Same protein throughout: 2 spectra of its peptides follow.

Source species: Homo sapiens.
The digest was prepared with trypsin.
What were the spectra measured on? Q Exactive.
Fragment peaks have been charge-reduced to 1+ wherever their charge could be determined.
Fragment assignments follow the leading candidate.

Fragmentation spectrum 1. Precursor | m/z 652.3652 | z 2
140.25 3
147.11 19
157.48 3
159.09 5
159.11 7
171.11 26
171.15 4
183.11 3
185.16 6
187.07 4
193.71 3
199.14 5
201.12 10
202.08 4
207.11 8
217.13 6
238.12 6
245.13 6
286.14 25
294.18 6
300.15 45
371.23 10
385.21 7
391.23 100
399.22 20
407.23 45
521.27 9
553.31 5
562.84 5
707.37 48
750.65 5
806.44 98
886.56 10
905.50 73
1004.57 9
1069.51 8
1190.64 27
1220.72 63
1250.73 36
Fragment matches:
ion	m/z
y1 +K	147.11
y3 +PY	407.23
y4 +N	521.27
y6 +SV	707.37
y7 +V	806.44
y8 +V	905.50
y9 +V	1004.57
y11 +GE	1190.64
b2 +IG	171.11
b3 +E	300.15
b4 +V	399.22
a4	371.23
VV-CO internal	171.15
GE internal	187.07
VV internal	199.14
GEV internal	286.14
GEVV internal	385.21
Possible identities:
1) IGEVVVSVNPYK (confident, 99%)

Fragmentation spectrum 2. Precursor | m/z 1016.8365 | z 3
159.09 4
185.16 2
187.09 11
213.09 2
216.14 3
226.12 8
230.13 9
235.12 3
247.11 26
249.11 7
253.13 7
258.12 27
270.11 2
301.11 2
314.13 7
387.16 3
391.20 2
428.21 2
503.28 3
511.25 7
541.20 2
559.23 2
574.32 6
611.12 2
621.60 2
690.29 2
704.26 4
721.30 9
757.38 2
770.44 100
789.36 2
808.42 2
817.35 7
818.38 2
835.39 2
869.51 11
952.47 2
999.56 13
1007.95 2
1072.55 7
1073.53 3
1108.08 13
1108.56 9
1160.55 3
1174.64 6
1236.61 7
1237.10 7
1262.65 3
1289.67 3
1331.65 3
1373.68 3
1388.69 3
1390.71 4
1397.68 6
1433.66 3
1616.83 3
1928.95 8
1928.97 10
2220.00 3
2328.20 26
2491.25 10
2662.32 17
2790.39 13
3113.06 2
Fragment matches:
ion	m/z
y4	503.28
y5 +A	574.32
y7 +PV	770.44
y8 +V	869.51
y11 +GTF	1174.64
y12 +S(fo)	1289.67
y13 +T	1390.71
y15++ +PQ	808.42
y18 +PDT	1928.95
y20++ +SK	1072.55
y21++ +A	1108.08
y22 +L	2328.20
y23 +Y	2491.25
y25 +GN	2662.32
y25++	1331.65
b2 +AW	258.12
b3 +E	387.16
b6 +GNY	721.30
b13	1433.66
y9-NH3	999.56
y13-NH3	1373.68
b5-NH3	541.20
b6-NH3	704.26
b7-NH3	817.35
b19-H2O++	1007.95
a2	230.13
PD internal	213.09
SK internal	216.14
PQ internal	226.12
EGN internal	301.11
NYL internal	391.20
SKPD internal	428.21
PVANE internal	511.25
imm W	159.09
Possible identities:
1) AWEGNYLASKPDTPQTS(fo)GTFVPVANELK (probable, 85%)

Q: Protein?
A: Unconventional myosin-Id (MYO1D, O94832).

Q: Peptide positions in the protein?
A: IGEVVVSVNPYK (42-53), AWEGNYLASKPDTPQTSGTFVPVANELK (822-849).

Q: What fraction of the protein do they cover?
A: A total of 40 of 1006 residues (4%).